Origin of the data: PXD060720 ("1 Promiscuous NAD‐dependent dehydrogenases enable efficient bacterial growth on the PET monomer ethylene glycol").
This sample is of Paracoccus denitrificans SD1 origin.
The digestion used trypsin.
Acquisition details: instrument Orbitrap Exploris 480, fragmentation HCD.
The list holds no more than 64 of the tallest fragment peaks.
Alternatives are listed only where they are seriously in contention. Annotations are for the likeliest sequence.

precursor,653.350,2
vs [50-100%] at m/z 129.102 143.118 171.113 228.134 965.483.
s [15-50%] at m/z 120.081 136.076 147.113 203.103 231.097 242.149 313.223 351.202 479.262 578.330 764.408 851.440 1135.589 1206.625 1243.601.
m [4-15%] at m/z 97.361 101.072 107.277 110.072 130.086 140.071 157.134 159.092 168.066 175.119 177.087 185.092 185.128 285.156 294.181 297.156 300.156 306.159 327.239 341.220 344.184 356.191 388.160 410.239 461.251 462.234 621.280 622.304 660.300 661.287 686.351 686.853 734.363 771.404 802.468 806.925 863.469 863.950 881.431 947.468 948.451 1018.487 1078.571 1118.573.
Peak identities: 147.11 y1 +K, 294.18 y2 +F, 351.20 y3 +G, 479.26 y4 +Q, 578.33 y5 +V, 764.41 y6 +W, 851.44 y7 +S, 965.48 y8 +N, 1078.57 y9 +L, 1135.59 y10 +G, 1206.63 y11 +A, 171.11 b2 +VA, 228.13 b3 +G, 341.22 b4 +L, 129.10 y1-H2O, 130.09 y1-NH3, 461.25 y4-H2O, 462.23 y4-NH3, 947.47 y8-H2O, 948.45 y8-NH3, 1118.57 y10-NH3, 143.12 a2, 313.22 a4, 242.15 int AGL, 285.16 int GLN, 356.19 int AGLN, 388.16 int NSW, 101.07 imm(Q), 120.08 imm(F), 159.09 imm(W)
Candidates, best first:
  VAGLNSWVQGFK (very high)
Mods: none | Monoisotopic mass: 1304.6877 Da | Share of listed intensity explained: 71% | Bond coverage: 11 of 11 | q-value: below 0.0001 | From protein: Lytic murein transglycosylase (Pden_1653, A1B2K6) | Position in protein: 50-61 | Species: Paracoccus denitrificans